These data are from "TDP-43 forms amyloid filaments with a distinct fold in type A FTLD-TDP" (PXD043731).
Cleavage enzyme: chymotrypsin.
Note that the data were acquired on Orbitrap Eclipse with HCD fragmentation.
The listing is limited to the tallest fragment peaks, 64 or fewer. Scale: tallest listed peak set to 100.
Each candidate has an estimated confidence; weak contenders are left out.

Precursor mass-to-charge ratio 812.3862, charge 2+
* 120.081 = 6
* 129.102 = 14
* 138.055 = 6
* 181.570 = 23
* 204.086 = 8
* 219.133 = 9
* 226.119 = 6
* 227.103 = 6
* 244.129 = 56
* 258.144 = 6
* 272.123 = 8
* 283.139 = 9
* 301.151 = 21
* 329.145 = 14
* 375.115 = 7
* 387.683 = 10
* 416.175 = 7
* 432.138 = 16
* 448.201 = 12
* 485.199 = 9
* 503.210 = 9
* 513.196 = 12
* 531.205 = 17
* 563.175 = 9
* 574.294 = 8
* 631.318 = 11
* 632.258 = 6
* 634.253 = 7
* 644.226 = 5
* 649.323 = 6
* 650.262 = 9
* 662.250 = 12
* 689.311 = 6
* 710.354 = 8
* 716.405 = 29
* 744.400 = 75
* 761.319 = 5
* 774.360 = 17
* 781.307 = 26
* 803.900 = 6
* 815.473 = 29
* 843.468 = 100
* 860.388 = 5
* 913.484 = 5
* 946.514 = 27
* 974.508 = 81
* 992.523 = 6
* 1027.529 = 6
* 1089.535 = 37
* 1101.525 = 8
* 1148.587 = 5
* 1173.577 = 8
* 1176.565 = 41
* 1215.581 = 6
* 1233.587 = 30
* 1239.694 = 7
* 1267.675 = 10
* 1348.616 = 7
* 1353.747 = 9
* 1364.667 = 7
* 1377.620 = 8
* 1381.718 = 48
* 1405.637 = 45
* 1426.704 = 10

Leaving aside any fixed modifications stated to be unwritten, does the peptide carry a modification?
No, none to report.

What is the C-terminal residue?
Residue: threonine (T).

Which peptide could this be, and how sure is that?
{"ASGRTTGIVMDSGDGVT": 0.99}

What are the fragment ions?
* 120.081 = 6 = unassigned
* 129.102 = 14 = unassigned
* 138.055 = 6 = unassigned
* 181.570 = 23 = unassigned
* 204.086 = 8 = unassigned
* 219.133 = 9 = y2
* 226.119 = 6 = unassigned
* 227.103 = 6 = unassigned
* 244.129 = 56 = unassigned
* 258.144 = 6 = y3-H2O
* 272.123 = 8 = int(DGV)
* 283.139 = 9 = unassigned
* 301.151 = 21 = unassigned
* 329.145 = 14 = int(GDGV)
* 375.115 = 7 = int(DSGD)
* 387.683 = 10 = unassigned
* 416.175 = 7 = unassigned
* 432.138 = 16 = unassigned
* 448.201 = 12 = y5
* 485.199 = 9 = unassigned
* 503.210 = 9 = unassigned
* 513.196 = 12 = unassigned
* 531.205 = 17 = unassigned
* 563.175 = 9 = unassigned
* 574.294 = 8 = b6
* 631.318 = 11 = b7
* 632.258 = 6 = y7-H2O
* 634.253 = 7 = unassigned
* 644.226 = 5 = unassigned
* 649.323 = 6 = unassigned
* 650.262 = 9 = y7
* 662.250 = 12 = unassigned
* 689.311 = 6 = unassigned
* 710.354 = 8 = unassigned
* 716.405 = 29 = a8
* 744.400 = 75 = b8
* 761.319 = 5 = unassigned
* 774.360 = 17 = unassigned
* 781.307 = 26 = y8
* 803.900 = 6 = unassigned
* 815.473 = 29 = a9
* 843.468 = 100 = b9
* 860.388 = 5 = unassigned
* 913.484 = 5 = unassigned
* 946.514 = 27 = a10
* 974.508 = 81 = b10
* 992.523 = 6 = unassigned
* 1027.529 = 6 = unassigned
* 1089.535 = 37 = b11
* 1101.525 = 8 = unassigned
* 1148.587 = 5 = unassigned
* 1173.577 = 8 = unassigned
* 1176.565 = 41 = b12
* 1215.581 = 6 = b13-H2O
* 1233.587 = 30 = b13
* 1239.694 = 7 = unassigned
* 1267.675 = 10 = unassigned
* 1348.616 = 7 = b14
* 1353.747 = 9 = unassigned
* 1364.667 = 7 = unassigned
* 1377.620 = 8 = unassigned
* 1381.718 = 48 = unassigned
* 1405.637 = 45 = b15
* 1426.704 = 10 = unassigned

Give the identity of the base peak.
The peak at m/z 843.468 is b9: the first 9 residues (ASGRTTGIV), charge 1+.

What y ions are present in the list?
y2, y5, y7 and y8.